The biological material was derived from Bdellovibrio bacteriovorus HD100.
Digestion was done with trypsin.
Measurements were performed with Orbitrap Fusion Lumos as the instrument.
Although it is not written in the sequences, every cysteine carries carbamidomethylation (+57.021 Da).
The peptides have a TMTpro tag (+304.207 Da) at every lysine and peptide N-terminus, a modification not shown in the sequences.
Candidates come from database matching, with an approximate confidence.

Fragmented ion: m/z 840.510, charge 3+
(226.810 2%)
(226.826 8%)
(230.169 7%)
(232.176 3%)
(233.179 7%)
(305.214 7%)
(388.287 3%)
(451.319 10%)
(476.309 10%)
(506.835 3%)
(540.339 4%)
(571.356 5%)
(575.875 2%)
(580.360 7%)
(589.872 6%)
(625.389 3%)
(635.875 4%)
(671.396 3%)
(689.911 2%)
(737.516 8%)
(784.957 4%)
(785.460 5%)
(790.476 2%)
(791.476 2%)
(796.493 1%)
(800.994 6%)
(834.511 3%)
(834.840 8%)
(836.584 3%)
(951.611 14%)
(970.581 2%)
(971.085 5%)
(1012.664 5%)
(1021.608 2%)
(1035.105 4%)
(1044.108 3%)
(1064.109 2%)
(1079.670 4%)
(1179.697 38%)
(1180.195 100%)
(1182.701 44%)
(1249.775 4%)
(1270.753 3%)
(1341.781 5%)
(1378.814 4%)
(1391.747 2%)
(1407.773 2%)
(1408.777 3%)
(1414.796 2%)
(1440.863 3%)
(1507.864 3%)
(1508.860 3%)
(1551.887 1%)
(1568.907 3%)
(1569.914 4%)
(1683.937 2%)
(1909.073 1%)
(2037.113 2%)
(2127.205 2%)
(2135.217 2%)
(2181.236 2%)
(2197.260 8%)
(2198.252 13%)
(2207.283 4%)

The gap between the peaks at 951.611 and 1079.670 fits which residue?
The step is 128.059; glutamine (Q) has residue mass 128.059 and matches it.

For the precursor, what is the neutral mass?
2518.508 Da, where the mass equals 3 times (m/z − 1.00728).

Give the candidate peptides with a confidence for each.
KVDQVAEEKEK
Chance of being right: 99%

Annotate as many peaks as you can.
951.611 → b3
476.309 → b3^2
451.319 → y1
834.840 → prec-17^3
737.516 → b1
305.214 → cleaved tag
580.360 → y2
589.872 → b5^2
571.356 → y4^2
785.460 → y8^2 isotope
1012.664 → y3
1341.781 → y6
784.957 → y8^2
540.339 → b4^2
1035.105 → b10^2
1079.670 → b4
635.875 → y5^2
1378.814 → b7
1249.775 → b6
1569.914 → y8 isotope
671.396 → y6^2
625.389 → b6^2
506.835 → y3^2
1508.860 → b8 isotope
1568.907 → y8
836.584 → b2
1270.753 → y5
834.511 → prec-18^3
1507.864 → b8
1440.863 → y7
689.911 → b7^2
970.581 → b9^2
1683.937 → y9
1551.887 → y8-17

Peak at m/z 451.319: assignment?
m/z 451.319, ion y1, the last residue (K), charge 1+.